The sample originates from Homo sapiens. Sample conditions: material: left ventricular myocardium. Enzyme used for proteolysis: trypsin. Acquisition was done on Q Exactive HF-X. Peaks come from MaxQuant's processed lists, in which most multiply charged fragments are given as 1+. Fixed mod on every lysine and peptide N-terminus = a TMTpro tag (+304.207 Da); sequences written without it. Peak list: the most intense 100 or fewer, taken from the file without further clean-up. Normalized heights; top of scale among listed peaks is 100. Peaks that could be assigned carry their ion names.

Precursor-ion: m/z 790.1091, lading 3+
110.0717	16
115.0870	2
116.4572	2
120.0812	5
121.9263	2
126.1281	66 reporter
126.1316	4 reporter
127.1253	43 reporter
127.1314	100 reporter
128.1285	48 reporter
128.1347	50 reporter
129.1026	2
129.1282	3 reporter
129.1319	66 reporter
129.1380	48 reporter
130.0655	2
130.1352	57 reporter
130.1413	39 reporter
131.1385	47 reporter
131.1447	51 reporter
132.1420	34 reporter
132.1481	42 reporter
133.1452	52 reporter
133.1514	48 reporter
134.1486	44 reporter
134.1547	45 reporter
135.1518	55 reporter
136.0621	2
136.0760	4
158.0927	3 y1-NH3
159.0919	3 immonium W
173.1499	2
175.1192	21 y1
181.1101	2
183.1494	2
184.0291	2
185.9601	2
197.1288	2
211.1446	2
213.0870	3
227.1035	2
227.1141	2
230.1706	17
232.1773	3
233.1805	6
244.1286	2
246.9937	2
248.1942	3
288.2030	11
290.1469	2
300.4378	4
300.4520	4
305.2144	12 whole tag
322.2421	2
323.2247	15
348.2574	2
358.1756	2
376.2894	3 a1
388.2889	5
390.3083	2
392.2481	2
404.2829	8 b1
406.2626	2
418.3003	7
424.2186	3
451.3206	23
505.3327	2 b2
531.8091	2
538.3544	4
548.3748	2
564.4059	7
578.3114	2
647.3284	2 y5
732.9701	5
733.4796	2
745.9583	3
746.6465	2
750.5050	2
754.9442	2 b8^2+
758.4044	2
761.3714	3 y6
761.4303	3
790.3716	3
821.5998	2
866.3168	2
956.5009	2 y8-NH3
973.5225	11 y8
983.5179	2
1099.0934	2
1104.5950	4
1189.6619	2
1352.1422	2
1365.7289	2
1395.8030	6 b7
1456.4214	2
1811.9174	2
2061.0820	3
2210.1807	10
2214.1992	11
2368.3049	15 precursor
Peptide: VTVEDKDLVNTANWR 99%
Modified residues: only the fixed ones
Elemental formula: C92[13C]14H172N24[15N]4O32
Precursor error: +0.5 ppm
Bonds covered: 7 of 14
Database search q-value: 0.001
Protein match: Desmocollin-2 (DSC2, Q02487)
Position in protein: 376-390
Precursor neutral mass: 2367.305 Da